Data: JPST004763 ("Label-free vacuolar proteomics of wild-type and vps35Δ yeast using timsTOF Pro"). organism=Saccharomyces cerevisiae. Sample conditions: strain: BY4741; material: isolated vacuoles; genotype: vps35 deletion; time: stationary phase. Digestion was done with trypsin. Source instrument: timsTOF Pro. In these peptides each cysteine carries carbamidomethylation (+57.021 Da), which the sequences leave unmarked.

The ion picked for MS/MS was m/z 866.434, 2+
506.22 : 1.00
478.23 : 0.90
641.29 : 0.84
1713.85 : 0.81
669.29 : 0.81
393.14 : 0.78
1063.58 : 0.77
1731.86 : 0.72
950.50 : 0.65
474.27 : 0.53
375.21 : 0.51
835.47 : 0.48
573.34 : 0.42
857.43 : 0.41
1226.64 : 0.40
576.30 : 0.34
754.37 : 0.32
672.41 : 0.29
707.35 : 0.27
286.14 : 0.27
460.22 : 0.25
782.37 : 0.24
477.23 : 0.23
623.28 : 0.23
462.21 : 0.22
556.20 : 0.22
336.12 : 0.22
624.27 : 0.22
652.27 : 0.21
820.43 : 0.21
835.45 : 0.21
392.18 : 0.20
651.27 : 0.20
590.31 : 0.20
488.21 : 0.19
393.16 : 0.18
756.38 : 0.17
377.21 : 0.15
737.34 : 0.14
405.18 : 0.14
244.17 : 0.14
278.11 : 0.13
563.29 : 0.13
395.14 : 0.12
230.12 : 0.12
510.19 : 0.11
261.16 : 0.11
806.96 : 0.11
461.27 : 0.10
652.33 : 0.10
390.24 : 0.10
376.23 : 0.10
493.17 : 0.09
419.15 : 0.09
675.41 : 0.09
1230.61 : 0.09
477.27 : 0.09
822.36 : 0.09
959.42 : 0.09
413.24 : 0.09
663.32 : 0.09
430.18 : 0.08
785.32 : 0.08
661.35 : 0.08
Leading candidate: GYGDLYIDYVVVMPK (99%)
Mods: none | Chemical formula: C82H122N16O23S | Share of listed intensity explained: 65% | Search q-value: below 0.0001 | Source protein: DnaJ-related protein SCJ1 (SCJ1, P25303) | Taxon: Saccharomyces cerevisiae
Assigned peaks: y2 244.17, b3 278.11, int GDL 286.14, int YGD 336.12, y3 375.21, int DLY 392.18, b4 393.14, y4 474.27, int DYVV 477.23, a5 478.23, b5-H2O 488.21, b5 506.22, y5 573.34, a6 641.29, b6-H2O 651.27, b6 669.29, y6 672.41, a7 754.37, b7 782.37, y7 835.47, prec-H2O^2+ 857.43, y8 950.50, y9 1063.58, y10 1226.64, prec 1731.86